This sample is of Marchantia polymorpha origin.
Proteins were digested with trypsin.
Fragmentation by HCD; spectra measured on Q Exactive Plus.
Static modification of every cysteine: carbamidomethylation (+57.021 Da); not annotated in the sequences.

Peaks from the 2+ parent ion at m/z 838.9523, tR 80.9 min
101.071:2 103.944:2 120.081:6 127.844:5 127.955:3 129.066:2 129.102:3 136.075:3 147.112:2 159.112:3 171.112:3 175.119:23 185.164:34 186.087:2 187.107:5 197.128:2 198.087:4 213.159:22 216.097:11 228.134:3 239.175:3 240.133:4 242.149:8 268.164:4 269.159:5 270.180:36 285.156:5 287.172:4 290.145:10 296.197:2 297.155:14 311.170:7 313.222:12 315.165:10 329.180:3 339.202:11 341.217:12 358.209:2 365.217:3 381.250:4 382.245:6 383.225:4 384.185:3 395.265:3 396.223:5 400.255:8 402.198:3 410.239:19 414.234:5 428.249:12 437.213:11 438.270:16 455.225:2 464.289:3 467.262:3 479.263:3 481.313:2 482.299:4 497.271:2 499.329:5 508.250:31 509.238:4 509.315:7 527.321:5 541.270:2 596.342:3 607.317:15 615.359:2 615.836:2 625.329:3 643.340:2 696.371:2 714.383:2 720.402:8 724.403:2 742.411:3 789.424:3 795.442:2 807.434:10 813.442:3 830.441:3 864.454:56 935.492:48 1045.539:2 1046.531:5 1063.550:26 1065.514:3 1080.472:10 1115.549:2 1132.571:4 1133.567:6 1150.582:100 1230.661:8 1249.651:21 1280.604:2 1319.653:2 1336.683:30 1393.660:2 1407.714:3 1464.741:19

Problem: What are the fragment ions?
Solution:
y1 +R 175.119
y2 +D 290.145
y3 +F 437.213
y4 +A 508.250
y5 +V 607.317
y6 +L 720.402
y7 +S 807.434
y8 +G 864.454
y9 +A 935.492
y10 +Q 1063.550
y11 +S 1150.582
y12 +V 1249.651
y12++ 625.329
y13 +S 1336.683
y14 +A 1407.714
y15 +G 1464.741
b2 +VL 213.159
b3 +G 270.180
b4 +A 341.217
b5 +S 428.249
b6 +V 527.321
b8 +SQ 742.411
b9 +A 813.442
y10-H2O 1045.539
y10-NH3 1046.531
y11-H2O 1132.571
y13-NH3 1319.653
b5-H2O 410.239
b7-H2O 596.342
b8-H2O 724.403
a2 185.164
a4 313.222
a5 400.255
parent-NH3++ 830.441
int GA 129.066
int SV-CO 159.112
int LG 171.112
int SV 187.107
int SQ-H2O 198.087
int SQ 216.097
int LGA 242.149
int VSQ-H2O 297.155
int VSQ 315.165
int LGAS 329.180
int SVSQ 402.198
imm. Q 101.071
imm. F 120.081

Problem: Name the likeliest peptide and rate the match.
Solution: VLGASVSQAGSLVAFDR
Match confidence: 0.99
Runners-up: nothing close

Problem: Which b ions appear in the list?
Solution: b2, b3, b4, b5, b6, b8 and b9.

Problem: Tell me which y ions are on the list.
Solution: y1, y2, y3, y4, y5, y6, y7, y8, y9, y10, y11, y12, y13, y14 and y15.

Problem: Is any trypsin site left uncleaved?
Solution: None.